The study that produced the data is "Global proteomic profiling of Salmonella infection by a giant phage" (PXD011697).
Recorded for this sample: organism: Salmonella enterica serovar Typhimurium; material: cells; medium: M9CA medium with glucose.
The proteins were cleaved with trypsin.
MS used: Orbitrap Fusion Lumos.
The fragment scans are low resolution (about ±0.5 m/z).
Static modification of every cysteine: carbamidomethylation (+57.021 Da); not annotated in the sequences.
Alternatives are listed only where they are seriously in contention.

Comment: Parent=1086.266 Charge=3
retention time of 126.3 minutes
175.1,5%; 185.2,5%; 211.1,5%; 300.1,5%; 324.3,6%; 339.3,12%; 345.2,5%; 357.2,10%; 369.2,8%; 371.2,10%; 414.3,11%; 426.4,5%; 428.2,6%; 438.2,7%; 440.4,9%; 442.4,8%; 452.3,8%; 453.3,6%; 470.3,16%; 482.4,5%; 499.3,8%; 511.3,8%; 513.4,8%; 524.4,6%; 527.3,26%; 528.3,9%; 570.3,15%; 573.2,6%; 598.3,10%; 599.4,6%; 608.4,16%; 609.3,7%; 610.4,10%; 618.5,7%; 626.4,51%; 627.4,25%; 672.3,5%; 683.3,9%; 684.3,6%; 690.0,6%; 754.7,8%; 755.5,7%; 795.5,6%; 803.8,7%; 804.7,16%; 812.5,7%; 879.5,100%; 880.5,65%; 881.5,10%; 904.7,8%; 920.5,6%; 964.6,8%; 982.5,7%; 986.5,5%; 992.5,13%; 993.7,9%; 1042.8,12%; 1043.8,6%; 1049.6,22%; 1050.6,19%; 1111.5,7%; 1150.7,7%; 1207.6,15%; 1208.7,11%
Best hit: IVTGVGVPQITAVSDAVEALEGTGIPVIAD[-18.0106]GGIR
Reliability: 40%
Assignments: 175.1 = y1, 185.2 = a2, 345.2 = y3, 371.2 = b4, 440.4 = y9 2+, 452.3 = b5-H2O, 470.3 = b5, 499.3 = y5 or a6, 527.3 = b6, 528.3 = b6 isotope, 570.3 = y6, 598.3 = a7, 608.4 = b7-H2O, 609.3 = b7-H2O isotope, 626.4 = b7, 627.4 = b7 isotope, 683.3 = y7, 795.5 = b17-H2O 2+, 804.7 = b17 2+, 879.5 = y9, 880.5 = y9 isotope, 904.7 = b19 2+, 964.6 = b10, 992.5 = y10, 993.7 = y10 isotope, 1049.6 = y11, 1150.7 = y12, 1207.6 = y13, 1208.7 = y13 isotope